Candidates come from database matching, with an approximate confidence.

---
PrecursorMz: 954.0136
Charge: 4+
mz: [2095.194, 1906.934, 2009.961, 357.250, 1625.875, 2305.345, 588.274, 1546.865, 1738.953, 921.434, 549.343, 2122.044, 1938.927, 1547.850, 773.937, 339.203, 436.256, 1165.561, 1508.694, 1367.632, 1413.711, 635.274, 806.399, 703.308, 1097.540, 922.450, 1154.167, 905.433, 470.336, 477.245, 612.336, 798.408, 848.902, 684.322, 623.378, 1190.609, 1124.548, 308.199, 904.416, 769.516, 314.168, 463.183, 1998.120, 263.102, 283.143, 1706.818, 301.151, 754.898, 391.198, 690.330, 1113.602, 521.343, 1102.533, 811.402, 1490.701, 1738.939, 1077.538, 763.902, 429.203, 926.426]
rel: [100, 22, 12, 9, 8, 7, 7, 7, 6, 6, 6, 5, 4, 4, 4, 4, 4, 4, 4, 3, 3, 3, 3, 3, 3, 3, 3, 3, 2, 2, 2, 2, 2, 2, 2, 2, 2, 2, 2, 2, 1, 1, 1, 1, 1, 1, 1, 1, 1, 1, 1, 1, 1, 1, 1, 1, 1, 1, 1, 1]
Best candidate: LSSSFGNLDPFGTGQPLPPLQIPQ(deam)QSAQHSIVLPLK (unlikely) / LSSSFGNLDPFGTGQPLPPLQIPQQ(deam)SAQHSIVLPLK (unlikely) / LSSSFGNLDPFGTGQPLPPLQIPQQSAQ(deam)HSIVLPLK (unlikely)
Too few site-determining ions to place the modification firmly.
Protein's organism: Mus musculus
Precursor neutral mass: 3812.025 Da
Matched peaks under the best match:
* 357.250 = y3
* 470.336 = y4
* 769.516 = y7
* 1546.865 = y14
* 773.937 = y14++
* 1998.120 = y18
* 2095.194 = y19
* 2305.345 = y21
* 806.399 = b8
* 921.434 = b9
* 1165.561 = b11
* 1508.694 = b15
* 904.416 = b9-NH3
* 1490.701 = b15-H2O
* 283.143 = GQP internal
* 308.199 = PLP internal
* 339.203 = QPL internal
* 436.256 = QPLP internal
* 549.343 = PPLQI internal

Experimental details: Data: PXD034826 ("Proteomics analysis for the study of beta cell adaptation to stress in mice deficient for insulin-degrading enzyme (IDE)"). Organism of origin: Mus musculus. The peptides result from digestion with trypsin. The mass spectrometer used for acquisition was timsTOF. Peaks come from MaxQuant's processed lists, in which most multiply charged fragments are given as 1+.